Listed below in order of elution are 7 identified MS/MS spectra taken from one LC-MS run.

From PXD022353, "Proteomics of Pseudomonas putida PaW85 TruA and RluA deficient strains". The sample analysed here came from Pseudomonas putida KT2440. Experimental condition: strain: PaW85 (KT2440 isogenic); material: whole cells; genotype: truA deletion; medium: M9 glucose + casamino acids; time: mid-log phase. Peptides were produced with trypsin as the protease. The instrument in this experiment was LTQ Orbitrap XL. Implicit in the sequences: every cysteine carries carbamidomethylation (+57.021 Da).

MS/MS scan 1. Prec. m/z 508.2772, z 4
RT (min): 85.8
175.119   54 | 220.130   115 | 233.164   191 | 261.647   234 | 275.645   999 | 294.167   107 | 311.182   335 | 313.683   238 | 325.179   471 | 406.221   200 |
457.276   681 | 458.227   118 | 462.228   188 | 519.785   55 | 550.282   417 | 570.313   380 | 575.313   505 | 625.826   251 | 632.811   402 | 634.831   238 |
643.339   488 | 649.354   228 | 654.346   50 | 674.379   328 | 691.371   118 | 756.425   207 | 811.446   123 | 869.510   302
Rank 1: RHQQVIETGGLHVIASER - very strong
Mass error: -1.0 ppm
Share of listed intensity explained: 58%
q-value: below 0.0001
Annotation:
m/z 175.119: y1
m/z 275.645: b4++
m/z 294.167: b2
m/z 325.179: b5++
m/z 406.221: y7++
m/z 462.228: y4
m/z 519.785: y10++
m/z 550.282: b4
m/z 570.313: y11++
m/z 575.313: y5
m/z 625.826: y12-H2O++
m/z 634.831: y12++
m/z 649.354: b5
m/z 674.379: y6
m/z 691.371: y13++
m/z 811.446: y7

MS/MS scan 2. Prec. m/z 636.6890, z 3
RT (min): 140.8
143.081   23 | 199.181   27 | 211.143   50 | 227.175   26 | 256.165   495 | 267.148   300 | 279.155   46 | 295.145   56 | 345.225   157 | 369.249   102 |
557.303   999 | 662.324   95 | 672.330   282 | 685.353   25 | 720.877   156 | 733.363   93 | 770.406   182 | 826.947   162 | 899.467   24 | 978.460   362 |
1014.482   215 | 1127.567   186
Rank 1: AAILVANKIDNIDPDVAR - very strong
Mass error: -1.3 ppm
Share of listed intensity explained: 76%
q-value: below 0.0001
Annotation:
m/z 143.081: b2
m/z 199.181: internal IL-CO
m/z 227.175: internal IL
m/z 256.165: b3
m/z 279.155: y5++
m/z 345.225: y3
m/z 369.249: b4
m/z 557.303: y5
m/z 672.330: y6
m/z 685.353: y12++
m/z 720.877: y13++
m/z 770.406: y14++
m/z 826.947: y15++
m/z 899.467: y8
m/z 1014.482: y9
m/z 1127.567: y10

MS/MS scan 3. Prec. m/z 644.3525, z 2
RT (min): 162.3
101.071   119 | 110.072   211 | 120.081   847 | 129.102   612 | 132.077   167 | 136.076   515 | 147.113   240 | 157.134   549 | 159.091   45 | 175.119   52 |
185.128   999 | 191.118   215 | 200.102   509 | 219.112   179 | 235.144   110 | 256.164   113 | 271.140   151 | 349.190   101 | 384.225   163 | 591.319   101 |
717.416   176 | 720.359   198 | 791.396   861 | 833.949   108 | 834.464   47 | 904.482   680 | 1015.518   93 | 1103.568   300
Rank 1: LAAQLAELEAMK - very strong
Mass error: +0.0 ppm
Share of listed intensity explained: 68%
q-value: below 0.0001
Annotation:
m/z 101.071: imm. Q
m/z 129.102: y1-H2O
m/z 147.113: y1
m/z 157.134: a2
m/z 185.128: b2
m/z 200.102: internal AQ
m/z 256.164: b3
m/z 271.140: internal AAQ
m/z 349.190: y3
m/z 384.225: b4
m/z 591.319: y5
m/z 720.359: y6
m/z 791.396: y7
m/z 904.482: y8
m/z 1015.518: y9-NH3
m/z 1103.568: y10

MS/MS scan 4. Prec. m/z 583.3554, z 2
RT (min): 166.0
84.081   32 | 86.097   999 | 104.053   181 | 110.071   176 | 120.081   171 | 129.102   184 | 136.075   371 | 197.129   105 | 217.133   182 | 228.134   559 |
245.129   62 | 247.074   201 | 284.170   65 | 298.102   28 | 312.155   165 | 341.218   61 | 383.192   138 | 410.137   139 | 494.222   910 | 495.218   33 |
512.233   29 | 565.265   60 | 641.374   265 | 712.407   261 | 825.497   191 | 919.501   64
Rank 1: LNIISHLLSR - strong
Mass error: -1.4 ppm
Share of listed intensity explained: 41%
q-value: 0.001
Annotation:
m/z 86.097: imm. L/I
m/z 110.071: imm. H
m/z 228.134: b2
m/z 245.129: y2-NH3
m/z 341.218: b3
m/z 712.407: y6
m/z 825.497: y7

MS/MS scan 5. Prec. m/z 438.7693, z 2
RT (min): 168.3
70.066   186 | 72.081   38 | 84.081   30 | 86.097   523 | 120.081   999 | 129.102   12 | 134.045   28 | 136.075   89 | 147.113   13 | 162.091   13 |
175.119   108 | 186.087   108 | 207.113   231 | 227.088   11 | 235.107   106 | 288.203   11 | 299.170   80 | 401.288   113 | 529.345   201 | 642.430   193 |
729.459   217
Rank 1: FSLQLLR - very strong
Mass error: +1.3 ppm
Share of listed intensity explained: 82%
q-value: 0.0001
Annotation:
m/z 86.097: imm. L/I
m/z 120.081: imm. F
m/z 175.119: y1
m/z 207.113: a2
m/z 235.107: b2
m/z 288.203: y2
m/z 401.288: y3
m/z 529.345: y4
m/z 642.430: y5
m/z 729.459: y6

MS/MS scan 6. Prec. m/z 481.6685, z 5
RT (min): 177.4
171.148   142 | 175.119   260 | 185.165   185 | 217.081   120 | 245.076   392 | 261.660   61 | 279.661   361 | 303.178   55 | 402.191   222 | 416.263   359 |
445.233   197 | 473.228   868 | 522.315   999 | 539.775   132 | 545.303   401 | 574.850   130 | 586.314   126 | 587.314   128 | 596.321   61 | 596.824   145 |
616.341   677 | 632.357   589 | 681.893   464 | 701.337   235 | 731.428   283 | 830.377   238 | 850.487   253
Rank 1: MRNALDEIVVDGIKTNIPLHR - very strong
Mass error: +0.2 ppm
Share of listed intensity explained: 67%
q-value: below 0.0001
Annotation:
m/z 175.119: y1
m/z 217.081: internal DE-CO
m/z 245.076: internal DE
m/z 261.660: y4++
m/z 402.191: b3
m/z 445.233: a4
m/z 473.228: b4
m/z 522.315: y4
m/z 574.850: y10++
m/z 586.314: b5
m/z 632.357: y11++
m/z 681.893: y12++
m/z 701.337: b6
m/z 731.428: y13++
m/z 830.377: b7
m/z 850.487: y7

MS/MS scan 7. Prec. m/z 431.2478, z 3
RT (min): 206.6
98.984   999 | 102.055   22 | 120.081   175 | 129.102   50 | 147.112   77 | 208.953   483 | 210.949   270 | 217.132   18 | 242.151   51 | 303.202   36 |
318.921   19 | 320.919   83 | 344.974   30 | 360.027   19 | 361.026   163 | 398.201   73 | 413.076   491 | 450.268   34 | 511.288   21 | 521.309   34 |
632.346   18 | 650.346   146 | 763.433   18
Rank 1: QLSSIIEAFGVK - very strong
Mass error: +2.5 ppm
Share of listed intensity explained: 23%
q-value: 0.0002
Annotation:
m/z 102.055: imm. E
m/z 120.081: imm. F
m/z 129.102: y1-H2O
m/z 147.112: y1
m/z 242.151: b2
m/z 303.202: y3
m/z 398.201: b4-H2O
m/z 450.268: y4
m/z 511.288: b5-H2O
m/z 521.309: y5
m/z 632.346: y6-H2O
m/z 650.346: y6
m/z 763.433: y7